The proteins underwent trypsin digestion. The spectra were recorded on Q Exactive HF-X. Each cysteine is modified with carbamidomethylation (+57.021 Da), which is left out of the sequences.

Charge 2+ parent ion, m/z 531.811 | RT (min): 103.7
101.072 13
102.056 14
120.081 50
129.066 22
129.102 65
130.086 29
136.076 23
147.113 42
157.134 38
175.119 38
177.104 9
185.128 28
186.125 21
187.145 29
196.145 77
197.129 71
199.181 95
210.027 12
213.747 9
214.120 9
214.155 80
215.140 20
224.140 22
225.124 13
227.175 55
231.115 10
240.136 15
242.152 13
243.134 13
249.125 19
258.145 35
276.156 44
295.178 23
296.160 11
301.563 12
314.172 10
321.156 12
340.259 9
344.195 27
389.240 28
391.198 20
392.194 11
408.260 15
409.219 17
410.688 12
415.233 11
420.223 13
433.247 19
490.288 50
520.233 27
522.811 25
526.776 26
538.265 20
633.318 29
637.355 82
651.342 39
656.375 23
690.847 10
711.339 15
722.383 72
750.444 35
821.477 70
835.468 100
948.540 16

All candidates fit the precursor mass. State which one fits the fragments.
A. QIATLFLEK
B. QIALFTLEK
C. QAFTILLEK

B fits best.

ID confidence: 99%
Interpreted peaks: y_1 (147.113), y_2 (276.156), y_3 (389.240), y_4 (490.288), y_5 (637.355), y_6 (750.444), y_7 (821.477), b_2 (242.152), y_1-H2O (129.102), y_1-NH3 (130.086), y_2-H2O (258.145), b_2-H2O (224.140), b_2-NH3 (225.124), b_3-H2O (295.178), b_3-NH3 (296.160), b_4-H2O (408.260), b_6-H2O (656.375), a_1 (101.072), a_2 (214.155), parent-H2O²⁺ (522.811), int(ALFT) (433.247), immonium E (102.056), immonium F (120.081)